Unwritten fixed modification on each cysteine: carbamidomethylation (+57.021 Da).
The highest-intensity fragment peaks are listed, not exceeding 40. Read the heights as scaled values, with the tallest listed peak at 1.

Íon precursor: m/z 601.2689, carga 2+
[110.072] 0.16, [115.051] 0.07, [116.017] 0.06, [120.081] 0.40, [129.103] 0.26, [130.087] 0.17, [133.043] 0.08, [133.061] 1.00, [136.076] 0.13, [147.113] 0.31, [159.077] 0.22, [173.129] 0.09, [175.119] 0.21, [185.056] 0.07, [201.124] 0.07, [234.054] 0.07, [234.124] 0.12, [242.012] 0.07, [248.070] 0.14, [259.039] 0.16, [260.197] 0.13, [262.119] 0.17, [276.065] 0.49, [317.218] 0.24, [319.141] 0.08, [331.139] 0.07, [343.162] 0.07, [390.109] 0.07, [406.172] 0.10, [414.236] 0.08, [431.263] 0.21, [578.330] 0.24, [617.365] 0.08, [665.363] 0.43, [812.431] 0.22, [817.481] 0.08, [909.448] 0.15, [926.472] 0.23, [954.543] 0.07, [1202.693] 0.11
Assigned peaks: 147.113 is y1, 260.197 is y2, 317.218 is y3, 431.263 is y4, 578.330 is y5, 665.363 is y6, 812.431 is y7, 926.472 is y8, 276.065 is b2, 390.109 is b3, 129.103 is y1-H2O, 130.087 is y1-NH3, 414.236 is y4-NH3, 909.448 is y8-NH3, 248.070 is a2, 234.124 is int NF-CO, 262.119 is int NF, 319.141 is int FNG, 406.172 is int SFNG, 120.081 is immonium F, 133.043 is immonium C(cam)
Peptide candidates:
1. DCNFSFNGLK | very strong, 99%
Modified residues: only the fixed ones | Chemical formula: C52H76N14O17S | Monoisotopic mass: 1200.5234 Da | Error: -0.1 ppm | Cleavages seen: 8 of 9 | Measured neutral mass: 1200.523 Da | Residues whose order the peaks leave open: D1-C2

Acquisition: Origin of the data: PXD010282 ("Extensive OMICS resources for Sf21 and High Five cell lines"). The study covers Spodoptera frugiperda and Trichoplusia ni. Experimental condition: strain: Sf21; material: cells; extract: tryptic peptides, high pH reversed-phase prefractionated; method: MaxQuant Andromeda peak list, HCD FTMS. Digestion of the proteins employed trypsin. Charge deconvolution was applied to those fragments whose charge was readable.